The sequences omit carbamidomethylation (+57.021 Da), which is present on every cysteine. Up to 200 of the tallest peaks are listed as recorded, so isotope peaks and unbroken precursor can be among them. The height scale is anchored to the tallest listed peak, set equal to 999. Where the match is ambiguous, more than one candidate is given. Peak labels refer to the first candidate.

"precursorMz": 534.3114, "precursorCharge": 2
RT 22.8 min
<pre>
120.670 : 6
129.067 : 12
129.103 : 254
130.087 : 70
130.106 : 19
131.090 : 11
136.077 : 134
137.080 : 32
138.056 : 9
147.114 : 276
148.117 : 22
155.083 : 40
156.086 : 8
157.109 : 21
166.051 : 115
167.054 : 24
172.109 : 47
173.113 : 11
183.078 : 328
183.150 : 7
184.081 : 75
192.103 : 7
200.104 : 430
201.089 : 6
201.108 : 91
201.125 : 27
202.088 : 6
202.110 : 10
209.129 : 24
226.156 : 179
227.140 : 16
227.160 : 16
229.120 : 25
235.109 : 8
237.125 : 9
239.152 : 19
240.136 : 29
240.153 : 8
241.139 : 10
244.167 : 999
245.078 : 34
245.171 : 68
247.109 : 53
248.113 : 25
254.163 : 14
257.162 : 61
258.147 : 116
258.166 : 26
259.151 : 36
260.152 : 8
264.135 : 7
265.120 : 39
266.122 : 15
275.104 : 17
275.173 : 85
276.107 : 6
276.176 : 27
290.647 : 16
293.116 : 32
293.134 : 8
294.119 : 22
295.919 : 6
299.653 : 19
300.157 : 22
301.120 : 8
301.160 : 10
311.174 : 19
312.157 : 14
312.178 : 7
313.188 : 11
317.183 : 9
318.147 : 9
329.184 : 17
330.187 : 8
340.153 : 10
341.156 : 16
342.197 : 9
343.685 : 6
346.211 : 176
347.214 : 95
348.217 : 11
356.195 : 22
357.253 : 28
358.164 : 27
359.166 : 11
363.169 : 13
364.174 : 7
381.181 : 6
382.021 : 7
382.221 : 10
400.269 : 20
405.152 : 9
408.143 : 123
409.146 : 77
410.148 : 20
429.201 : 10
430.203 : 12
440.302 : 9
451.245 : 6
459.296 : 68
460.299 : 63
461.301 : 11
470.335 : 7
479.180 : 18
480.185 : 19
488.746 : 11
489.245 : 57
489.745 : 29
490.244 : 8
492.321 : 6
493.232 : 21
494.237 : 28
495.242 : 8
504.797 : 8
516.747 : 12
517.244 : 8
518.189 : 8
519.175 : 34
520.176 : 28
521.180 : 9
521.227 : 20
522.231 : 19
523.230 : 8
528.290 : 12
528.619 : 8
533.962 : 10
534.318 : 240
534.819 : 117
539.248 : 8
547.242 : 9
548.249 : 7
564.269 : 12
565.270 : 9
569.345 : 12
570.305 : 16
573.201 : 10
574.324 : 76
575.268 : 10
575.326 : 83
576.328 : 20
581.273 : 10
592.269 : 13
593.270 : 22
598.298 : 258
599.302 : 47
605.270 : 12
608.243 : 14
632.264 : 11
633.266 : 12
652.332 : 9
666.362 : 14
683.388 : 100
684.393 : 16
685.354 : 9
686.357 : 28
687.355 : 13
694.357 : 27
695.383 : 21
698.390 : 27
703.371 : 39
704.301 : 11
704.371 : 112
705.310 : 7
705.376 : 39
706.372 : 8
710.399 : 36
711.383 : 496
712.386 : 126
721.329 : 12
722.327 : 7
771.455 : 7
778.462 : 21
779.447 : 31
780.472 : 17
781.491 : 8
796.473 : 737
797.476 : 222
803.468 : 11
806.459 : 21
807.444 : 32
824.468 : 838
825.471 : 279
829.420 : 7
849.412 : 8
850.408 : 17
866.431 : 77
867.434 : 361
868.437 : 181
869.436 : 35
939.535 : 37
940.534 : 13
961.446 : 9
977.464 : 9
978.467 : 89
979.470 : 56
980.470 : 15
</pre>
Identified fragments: 147.114 is y1, 244.167 is y2, 357.253 is y3, 470.335 is y4, 254.163 is b2, 382.221 is b3, 598.298 is b5, 299.653 is b5^2, 711.383 is b6, 356.195 is b6^2, 824.468 is b7, 129.103 is y1-18, 130.087 is y1-17, 226.156 is y2-18, 227.140 is y2-17, 451.245 is b4-18, 581.273 is b5-17, 290.647 is b5-18^2, 694.357 is b6-17, 806.459 is b7-18, 807.444 is b7-17, 570.305 is a5, 683.388 is a6, 796.473 is a7, 534.318 is precursor^2, 130.106 is y1-18 isotope, 131.090 is y1-17 isotope, 148.117 is y1 isotope, 227.160 is y2-18 isotope, 245.171 is y2 isotope, 534.819 is precursor^2 isotope, 599.302 is b5 isotope, 684.393 is a6 isotope, 712.386 is b6 isotope, 797.476 is a7 isotope, 825.471 is b7 isotope
Proposed sequence: RPQSEIIPK, probability 0.99
Modifications: none
Formula: C47H82N14O14
Calculated mass: 1066.6135 Da
Intensity explained: 52%
Measured neutral mass: 1066.608 Da
Residues whose order the peaks leave open: R1-P2, S4-E5

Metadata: Proteolysis: trypsin. Peptides were fragmented with HCD and the spectra were recorded on Orbitrap Exploris 480.